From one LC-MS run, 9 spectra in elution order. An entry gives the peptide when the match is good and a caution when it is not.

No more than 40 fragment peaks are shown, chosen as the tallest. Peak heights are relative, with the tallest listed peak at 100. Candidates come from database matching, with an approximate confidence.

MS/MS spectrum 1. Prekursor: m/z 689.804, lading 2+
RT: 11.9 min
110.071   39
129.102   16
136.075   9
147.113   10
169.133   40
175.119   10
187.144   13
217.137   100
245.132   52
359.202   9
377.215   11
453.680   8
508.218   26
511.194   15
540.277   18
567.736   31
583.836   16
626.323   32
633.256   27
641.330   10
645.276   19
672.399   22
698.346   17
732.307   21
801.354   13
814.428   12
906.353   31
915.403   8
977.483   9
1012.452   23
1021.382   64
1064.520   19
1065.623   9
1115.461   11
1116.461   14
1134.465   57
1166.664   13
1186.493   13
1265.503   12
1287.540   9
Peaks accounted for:
mz,ion
147.113,y1 +K
508.218,y5
645.276,y6 +H
732.307,y7 +S
906.353,y8 +C[Propionamide]
453.680,y8^2
1021.382,y9 +D
511.194,y9^2
1134.465,y10 +I
567.736,y10^2
1265.503,y11 +M
633.256,y11^2
245.132,b2 +IM
129.102,y1-H2O
1116.461,y10-H2O
217.137,a2
110.071,Imm-H
Match: IMIDC[Propionamide]SHGNSCK
Probability correct: 90%
Other candidates: nothing close
Modified residues: propionamide on C5
Share of listed intensity explained: 61%

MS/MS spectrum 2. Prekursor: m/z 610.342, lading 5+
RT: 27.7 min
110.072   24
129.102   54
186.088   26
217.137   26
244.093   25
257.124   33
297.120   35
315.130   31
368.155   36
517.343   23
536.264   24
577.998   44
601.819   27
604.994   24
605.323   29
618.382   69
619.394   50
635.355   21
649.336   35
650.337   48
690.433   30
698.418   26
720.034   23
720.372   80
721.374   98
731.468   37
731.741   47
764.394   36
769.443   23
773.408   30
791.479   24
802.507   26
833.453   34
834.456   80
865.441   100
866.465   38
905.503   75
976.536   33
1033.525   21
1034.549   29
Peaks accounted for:
mz,ion
517.343,y5
618.382,y6 +T
731.468,y7 +I
802.507,y8 +A
129.102,y1-H2O
110.072,Imm-H
Match: NKPHVNVGTIGHVDHGKT[Dehydrated]SLTAAITSVLAK
Probability correct: 10%
Other candidates: NKPHVNVGTIGHVDHGKTSLT[Dehydrated]AAITSVLAK (10%); NKPHVNVGT[Dehydrated]IGHVDHGKTSLTAAITSVLAK (10%); NKPHVNVGTIGHVDHGKTS[Dehydrated]LTAAITSVLAK (5%)
The peaks do not settle the modification site.

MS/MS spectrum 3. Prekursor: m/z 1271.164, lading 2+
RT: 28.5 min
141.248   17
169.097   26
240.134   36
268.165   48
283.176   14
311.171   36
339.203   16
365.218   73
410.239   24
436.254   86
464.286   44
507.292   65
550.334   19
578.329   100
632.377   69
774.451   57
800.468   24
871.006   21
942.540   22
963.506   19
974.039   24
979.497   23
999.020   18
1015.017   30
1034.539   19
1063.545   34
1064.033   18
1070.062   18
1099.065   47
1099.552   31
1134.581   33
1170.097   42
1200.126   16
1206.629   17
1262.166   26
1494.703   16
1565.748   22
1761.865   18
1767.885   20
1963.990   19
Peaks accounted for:
mz,ion
1767.885,y17
1963.990,y19 +PV
1200.126,y24^2
240.134,b3 +AAP
311.171,b4 +A
507.292,b6 +PV
578.329,b7 +A
774.451,b9 +PV
942.540,b11 +PA
1034.539,b21^2
1070.062,b22^2 +A
1134.581,b23^2 +E
1170.097,b24^2 +A
283.176,a4
550.334,a7
1262.166,p-H2O^2
268.165,int(APV)
339.203,int(APVA)
365.218,int(PAPV)
436.254,int(PAPVA)
464.286,int(PVAPV)
Match: AAPAPVAPVPAPAKNELTDEQAEAIA
Probability correct: 90%
Other candidates: nothing close
Modified residues: none
Share of listed intensity explained: 62%
Specificity: one end was not made by the enzyme

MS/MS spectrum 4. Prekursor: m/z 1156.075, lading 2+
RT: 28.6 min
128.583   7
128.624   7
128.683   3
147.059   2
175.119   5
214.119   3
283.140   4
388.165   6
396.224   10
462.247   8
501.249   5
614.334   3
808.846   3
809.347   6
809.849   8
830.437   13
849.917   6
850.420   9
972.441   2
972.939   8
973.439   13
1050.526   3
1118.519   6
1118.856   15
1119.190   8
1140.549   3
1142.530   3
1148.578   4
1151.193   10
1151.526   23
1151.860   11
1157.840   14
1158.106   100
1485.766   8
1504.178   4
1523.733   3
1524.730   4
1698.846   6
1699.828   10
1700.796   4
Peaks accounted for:
mz,ion
214.119,b2 +NV
388.165,b3 +C[Propionamide]
501.249,b4 +L
614.334,b5 +I
Match: NVC[Propionamide]LIPTSAHGTNPASSAMAGLK
Probability correct: 30%
Other candidates: MARFYLPASEWTAPSWELR (15%)
The fragments do not clearly separate these candidates.

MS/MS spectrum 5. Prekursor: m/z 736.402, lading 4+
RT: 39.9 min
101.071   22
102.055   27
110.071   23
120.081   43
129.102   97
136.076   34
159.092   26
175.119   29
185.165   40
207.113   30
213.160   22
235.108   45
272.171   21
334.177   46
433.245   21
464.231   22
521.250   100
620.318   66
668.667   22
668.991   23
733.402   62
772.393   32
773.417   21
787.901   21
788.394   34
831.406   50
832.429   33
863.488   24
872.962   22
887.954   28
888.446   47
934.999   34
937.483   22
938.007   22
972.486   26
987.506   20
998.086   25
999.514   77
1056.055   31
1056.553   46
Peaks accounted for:
mz,ion
175.119,y1 +R
464.231,y4 +GMT
521.250,y5 +G
620.318,y6 +V
733.402,y7 +L
934.999,b18^2
999.514,b19^2 +E
1056.055,b20^2 +L
102.055,Imm-E
1056.553,b20^2 isotope
Match: KPVLDC[Propionamide]IAASGLKTGDIDELVLVGGMTR
Probability correct: 30%
Other candidates: nothing close

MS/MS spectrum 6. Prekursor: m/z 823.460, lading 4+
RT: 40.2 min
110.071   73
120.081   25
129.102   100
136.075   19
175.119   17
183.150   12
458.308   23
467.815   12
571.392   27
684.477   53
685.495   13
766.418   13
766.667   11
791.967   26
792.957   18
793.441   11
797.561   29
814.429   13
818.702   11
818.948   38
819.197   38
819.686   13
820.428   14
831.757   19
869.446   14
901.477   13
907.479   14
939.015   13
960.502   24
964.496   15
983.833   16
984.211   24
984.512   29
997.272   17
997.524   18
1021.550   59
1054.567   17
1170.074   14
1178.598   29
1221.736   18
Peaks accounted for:
mz,ion
175.119,y1 +R
458.308,y4 +GLI
571.392,y5 +L
684.477,y6 +L
797.561,y7 +L
467.815,y8^2 +H
1221.736,y11 +GTE
792.957,y14^2 +TYV
983.833,y26^3
1021.550,y27^3 +L
1054.567,y28^3 +V
1178.598,b21^2
831.757,b22^3 +H
869.446,b23^3 +L
1170.074,b21-NH3^2
818.702,p-H2O^4
818.948,p-NH3^4
110.071,Imm-H
136.075,Imm-Y
819.197,p-NH3^4 isotope
Match: KVLAMANREAQELNHTYVGTEHLLLGLIR at M+1
Probability correct: 80%
Other candidates: nothing close

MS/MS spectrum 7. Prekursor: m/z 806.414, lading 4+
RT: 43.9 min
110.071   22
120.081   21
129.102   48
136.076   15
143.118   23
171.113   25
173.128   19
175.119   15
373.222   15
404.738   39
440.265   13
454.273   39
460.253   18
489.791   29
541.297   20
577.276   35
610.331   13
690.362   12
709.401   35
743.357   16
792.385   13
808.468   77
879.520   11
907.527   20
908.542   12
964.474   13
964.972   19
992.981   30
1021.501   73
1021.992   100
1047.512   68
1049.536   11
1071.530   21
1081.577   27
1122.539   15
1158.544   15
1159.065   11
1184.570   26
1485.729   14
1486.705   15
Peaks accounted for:
mz,ion
175.119,y1 +R
460.253,y4 +EGV
1047.512,y9
1184.570,y10 +H
1485.729,y13 +GML
743.357,y13^2
964.474,y18^2
992.981,y19^2 +G
1021.501,y20^2 +G
1122.539,y22^2 +CV
610.331,b6
709.401,b7 +V
808.468,b8 +V
404.738,b8^2
454.273,b9^2 +V
489.791,b10^2 +A
1081.577,b11 +C
541.297,b11^2
143.118,int(VA-CO)
171.113,int(VA)
110.071,Imm-H
120.081,Imm-F
964.972,y18^2 isotope
Match: AGRLPDVVVACVGGGSNAIGMLHPFVEDEGVR at M+1
Probability correct: 90%
Other candidates: nothing close
Modified residues: none
Share of listed intensity explained: 64%

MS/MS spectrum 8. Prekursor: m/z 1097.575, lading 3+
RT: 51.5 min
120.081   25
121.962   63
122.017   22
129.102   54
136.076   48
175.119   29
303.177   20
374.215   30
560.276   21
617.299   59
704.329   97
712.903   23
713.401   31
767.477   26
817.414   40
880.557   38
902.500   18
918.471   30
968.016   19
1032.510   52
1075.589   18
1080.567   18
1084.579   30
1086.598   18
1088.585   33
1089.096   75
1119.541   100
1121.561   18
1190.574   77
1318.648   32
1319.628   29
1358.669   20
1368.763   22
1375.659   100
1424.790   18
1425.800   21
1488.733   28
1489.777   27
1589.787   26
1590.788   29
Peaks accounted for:
mz,ion
175.119,y1 +R
303.177,y2 +Q
374.215,y3 +A
560.276,y5 +GE
617.299,y6 +G
704.329,y7 +S
817.414,y8 +L
918.471,y9 +T
1032.510,y10 +N
1119.541,y11 +S
1190.574,y12 +A
1318.648,y13 +Q
1375.659,y14 +G
1488.733,y15 +L
1589.787,y16 +T
767.477,b7
880.557,b8 +L
1424.790,b14
712.903,b14^2
136.076,Imm-Y
713.401,b14^2 isotope
1425.800,b14 isotope
1590.788,y16 isotope
Match: ISDPLKLLSETGLGYLTLGQASNTLSGGEAQR at M+1
Probability correct: 90%
Other candidates: nothing close
Modified residues: none
Share of listed intensity explained: 66%

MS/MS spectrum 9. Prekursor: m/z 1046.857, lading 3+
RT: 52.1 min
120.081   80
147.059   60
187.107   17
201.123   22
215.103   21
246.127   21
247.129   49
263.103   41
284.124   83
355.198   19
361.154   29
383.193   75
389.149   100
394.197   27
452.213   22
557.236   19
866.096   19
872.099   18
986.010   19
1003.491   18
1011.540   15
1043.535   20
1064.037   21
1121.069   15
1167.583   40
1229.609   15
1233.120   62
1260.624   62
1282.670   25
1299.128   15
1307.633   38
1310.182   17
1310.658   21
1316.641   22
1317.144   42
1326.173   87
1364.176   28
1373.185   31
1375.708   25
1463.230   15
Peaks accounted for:
mz,ion
247.129,y2 +DI
394.197,y3 +F
1233.120,y23^2
1326.173,y25^2 +SV
1375.708,y26^2 +V
215.103,b2 +VD
389.149,b3 +C[Propionamide]
986.010,b18^2
1043.535,b19^2 +D
1229.609,b23^2
1316.641,b25^2 +SS
1373.185,b26^2 +L
557.236,b5-H2O
1307.633,b25-H2O^2
1364.176,b26-H2O^2
187.107,a2
361.154,a3
201.123,int(SL)
263.103,int(FD)
120.081,Imm-F
1317.144,b25^2 isotope
Match: VDC[Propionamide]VSVGDLLGHAVQRIHDGESVSSLFDI
Probability correct: 40%
Other candidates: nothing close

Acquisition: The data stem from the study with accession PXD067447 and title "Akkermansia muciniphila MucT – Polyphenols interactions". The specimen is from Akkermansia muciniphila ATCC BAA-835. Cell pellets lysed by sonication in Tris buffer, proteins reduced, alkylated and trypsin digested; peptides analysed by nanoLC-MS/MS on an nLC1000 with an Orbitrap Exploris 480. Conditions of this sample: strain: MucT (ATCC BAA-835); material: cells; medium: basal medium; treatment: vehicle control; time: 21 h. The proteins had been digested by trypsin. Measured on Orbitrap Exploris 480 (HCD).